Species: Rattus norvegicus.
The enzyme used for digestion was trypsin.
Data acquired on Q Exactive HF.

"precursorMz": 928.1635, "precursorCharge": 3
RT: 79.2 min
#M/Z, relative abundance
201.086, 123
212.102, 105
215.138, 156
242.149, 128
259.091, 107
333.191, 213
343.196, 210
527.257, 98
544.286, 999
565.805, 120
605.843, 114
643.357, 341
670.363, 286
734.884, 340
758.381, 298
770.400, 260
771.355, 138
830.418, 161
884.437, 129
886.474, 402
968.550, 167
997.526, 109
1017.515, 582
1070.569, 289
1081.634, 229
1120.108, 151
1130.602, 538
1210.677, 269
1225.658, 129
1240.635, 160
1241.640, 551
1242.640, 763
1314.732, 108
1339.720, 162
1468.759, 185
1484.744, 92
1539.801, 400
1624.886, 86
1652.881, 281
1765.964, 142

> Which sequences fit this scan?
TLQILRENLEEEAIIMKDVPNWK, probability 99%

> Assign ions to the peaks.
{"201.086": "internal-EA", "212.102": "internal-PN", "215.138": "b2", "242.149": "internal-LQ", "259.091": "internal-EE", "333.191": "y2", "343.196": "b3", "527.257": "y4-NH3", "544.286": "y4", "565.805": "y9^2", "605.843": "b10^2", "643.357": "y5", "670.363": "b11^2", "734.884": "b12^2", "758.381": "y6", "770.400": "b13^2", "886.474": "y7", "968.550": "b8", "1017.515": "y8", "1070.569": "b18^2", "1081.634": "b9", "1120.108": "b19^2", "1130.602": "y9", "1210.677": "b10", "1225.658": "b21^2", "1314.732": "y11", "1339.720": "b11", "1468.759": "b12", "1539.801": "b13", "1624.886": "a14", "1652.881": "b14", "1765.964": "b15"}

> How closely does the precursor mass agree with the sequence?
Computed m/z 928.1651, giving -1.7 ppm error.

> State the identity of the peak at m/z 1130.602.
At m/z 1130.602: y9, corresponding to the last 9 residues (IMKDVPNWK), charge 1+.

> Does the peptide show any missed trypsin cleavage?
2 missed, following R6 and K17.

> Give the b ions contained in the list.
b2, b3, b8, b9, b10, b11, b12, b13, b14, b15, b18, b19 and b21.